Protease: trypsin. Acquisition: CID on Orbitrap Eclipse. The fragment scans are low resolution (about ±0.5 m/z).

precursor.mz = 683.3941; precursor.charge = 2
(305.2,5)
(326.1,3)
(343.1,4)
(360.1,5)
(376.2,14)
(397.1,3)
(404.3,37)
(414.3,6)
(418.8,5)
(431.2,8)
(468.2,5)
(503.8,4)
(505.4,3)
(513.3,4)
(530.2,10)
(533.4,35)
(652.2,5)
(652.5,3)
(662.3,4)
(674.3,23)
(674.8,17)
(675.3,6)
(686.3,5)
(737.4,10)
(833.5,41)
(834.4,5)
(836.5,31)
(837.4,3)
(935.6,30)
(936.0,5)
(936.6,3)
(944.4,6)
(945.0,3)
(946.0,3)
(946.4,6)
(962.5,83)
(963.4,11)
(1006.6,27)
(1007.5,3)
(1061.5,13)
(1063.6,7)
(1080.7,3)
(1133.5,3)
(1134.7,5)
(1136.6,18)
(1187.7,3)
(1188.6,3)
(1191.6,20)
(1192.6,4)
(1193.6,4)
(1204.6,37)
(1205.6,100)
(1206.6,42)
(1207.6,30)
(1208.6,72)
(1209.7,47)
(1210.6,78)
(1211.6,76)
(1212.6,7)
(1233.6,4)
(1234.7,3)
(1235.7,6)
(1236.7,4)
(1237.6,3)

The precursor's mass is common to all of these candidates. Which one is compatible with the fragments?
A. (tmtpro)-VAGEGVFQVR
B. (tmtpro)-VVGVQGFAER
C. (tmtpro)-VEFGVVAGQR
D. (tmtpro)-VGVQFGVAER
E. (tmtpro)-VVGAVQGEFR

The answer is C. How many b and y ions match? 4 for A, 4 for B, 14 for C, 3 for D and 4 for E.

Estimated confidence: 0.99
Interpreted peaks: [(360.1, "y3"), (376.2, "a1"), (404.3, "b1"), (414.3, "y4-NH3"), (431.2, "y4"), (505.4, "a2"), (513.3, "y5-NH3"), (530.2, "y5"), (533.4, "b2"), (662.3, "b3-H2O"), (674.3, "precursor-H2O^2+"), (686.3, "y7"), (737.4, "b4"), (833.5, "y8"), (834.4, "y8 isotope"), (836.5, "b5"), (837.4, "b5 isotope"), (935.6, "b6"), (944.4, "y9-H2O"), (962.5, "y9"), (963.4, "y9 isotope"), (1006.6, "b7"), (1007.5, "b7 isotope"), (1063.6, "b8"), (1191.6, "b9"), (1192.6, "b9 isotope")]